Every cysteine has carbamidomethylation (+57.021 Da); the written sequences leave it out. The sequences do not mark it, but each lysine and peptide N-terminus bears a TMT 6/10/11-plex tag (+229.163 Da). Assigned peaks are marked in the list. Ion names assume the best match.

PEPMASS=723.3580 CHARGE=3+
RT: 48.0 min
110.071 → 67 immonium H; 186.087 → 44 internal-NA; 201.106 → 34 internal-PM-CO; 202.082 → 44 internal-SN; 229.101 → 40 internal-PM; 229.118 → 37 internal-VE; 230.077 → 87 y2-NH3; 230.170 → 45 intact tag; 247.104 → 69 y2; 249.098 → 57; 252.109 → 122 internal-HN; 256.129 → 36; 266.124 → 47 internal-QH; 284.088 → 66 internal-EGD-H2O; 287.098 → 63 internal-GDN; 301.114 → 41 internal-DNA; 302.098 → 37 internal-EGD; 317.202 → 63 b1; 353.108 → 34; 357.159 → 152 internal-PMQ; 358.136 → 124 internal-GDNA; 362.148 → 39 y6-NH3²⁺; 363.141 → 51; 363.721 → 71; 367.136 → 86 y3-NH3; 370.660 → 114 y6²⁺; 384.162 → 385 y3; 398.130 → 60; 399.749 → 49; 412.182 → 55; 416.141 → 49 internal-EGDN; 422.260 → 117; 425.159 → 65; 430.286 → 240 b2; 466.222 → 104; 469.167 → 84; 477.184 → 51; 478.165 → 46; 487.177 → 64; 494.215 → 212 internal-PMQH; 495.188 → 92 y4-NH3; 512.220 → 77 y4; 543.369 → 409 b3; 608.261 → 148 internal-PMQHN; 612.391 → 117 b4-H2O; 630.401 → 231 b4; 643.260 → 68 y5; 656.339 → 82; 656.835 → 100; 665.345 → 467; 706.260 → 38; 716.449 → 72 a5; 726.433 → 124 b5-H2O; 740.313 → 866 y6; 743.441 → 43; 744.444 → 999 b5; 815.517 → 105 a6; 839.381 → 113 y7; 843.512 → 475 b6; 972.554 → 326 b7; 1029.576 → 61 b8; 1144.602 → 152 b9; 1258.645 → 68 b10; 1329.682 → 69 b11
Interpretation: SLLSNVEGDNAVPMQHNN 99%
PTMs: only the fixed ones
Precursor mass error: -0.4 ppm
Explained intensity: 80%
Backbone bonds with an ion: 16 of 17
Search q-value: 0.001
Protein: Carbonic anhydrase 1 (CA1, P00915)
Position in protein: 229-246
Observed mass: 2167.052 Da
Specificity: one end was not made by the enzyme
Residues whose order the peaks leave open: none

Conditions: Sample: Homo sapiens. The digest was prepared with trypsin. Peptides were fragmented with HCD and the spectra were recorded on LTQ Orbitrap.